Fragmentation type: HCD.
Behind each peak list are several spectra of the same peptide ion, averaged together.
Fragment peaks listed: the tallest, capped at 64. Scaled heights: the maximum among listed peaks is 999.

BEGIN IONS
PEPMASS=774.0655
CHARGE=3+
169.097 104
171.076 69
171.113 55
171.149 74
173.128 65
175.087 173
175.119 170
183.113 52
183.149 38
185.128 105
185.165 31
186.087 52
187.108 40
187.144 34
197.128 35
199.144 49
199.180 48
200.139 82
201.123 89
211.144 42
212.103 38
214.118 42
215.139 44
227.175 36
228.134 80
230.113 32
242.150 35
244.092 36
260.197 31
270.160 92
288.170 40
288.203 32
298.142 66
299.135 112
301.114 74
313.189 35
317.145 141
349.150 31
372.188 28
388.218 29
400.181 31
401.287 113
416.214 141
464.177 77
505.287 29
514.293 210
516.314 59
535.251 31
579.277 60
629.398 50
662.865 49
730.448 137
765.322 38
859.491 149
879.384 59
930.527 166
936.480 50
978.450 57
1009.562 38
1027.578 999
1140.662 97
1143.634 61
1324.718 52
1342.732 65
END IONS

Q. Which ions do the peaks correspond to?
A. 175.12 = y1 +R; 288.20 = y2 +I; 401.29 = y3 +L; 516.31 = y4 +D; 629.40 = y5 +L; 730.45 = y6 +T; 859.49 = y7 +E; 930.53 = y8 +A; 1027.58 = y9 +P; 514.29 = y9^2; 1140.66 = y10 +L; 1342.73 = y11 +W[Oxidation]; 317.15 = b3 +STQ; 416.21 = b4 +V; 579.28 = b5 +Y; 879.38 = b8 +GQD; 978.45 = b9 +V; 1009.56 = y9-H2O; 505.29 = y9-H2O^2; 1324.72 = y11-H2O; 662.87 = y11-H2O^2; 171.08 = b2-H2O; 299.14 = b3-H2O; 388.22 = a4; 169.10 = int PA; 183.15 = int LP-CO; 186.09 = int GQ; 187.14 = int TL-CO; 197.13 = int TL-H2O; 199.18 = int LI-CO; 200.14 = int QV-CO; 211.14 = int LP; 212.10 = int TQ-H2O; 215.14 = int TL; 227.18 = int LI; 228.13 = int QV; 230.11 = int TQ; 244.09 = int QD; 298.14 = int PAE; 301.11 = int GQD; 349.15 = int YGQ; 400.18 = int GQDV; 464.18 = int YGQD

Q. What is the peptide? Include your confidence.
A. STQVYGQDVW[Oxidation]LPAETLDLIR
Reliability: firm, 99%

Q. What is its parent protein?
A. Isocitrate dehydrogenase [NADP] (icd, P08200), residues 74 to 93.

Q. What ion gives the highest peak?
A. The m/z 1027.578 peak is y9, meaning the last 9 residues (PAETLDLIR), charge 1+.

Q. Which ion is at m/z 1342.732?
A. The peak at m/z 1342.732 is y11: the last 11 residues (WLPAETLDLIR), charge 1+.

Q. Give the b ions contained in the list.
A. b3, b4, b5, b8 and b9.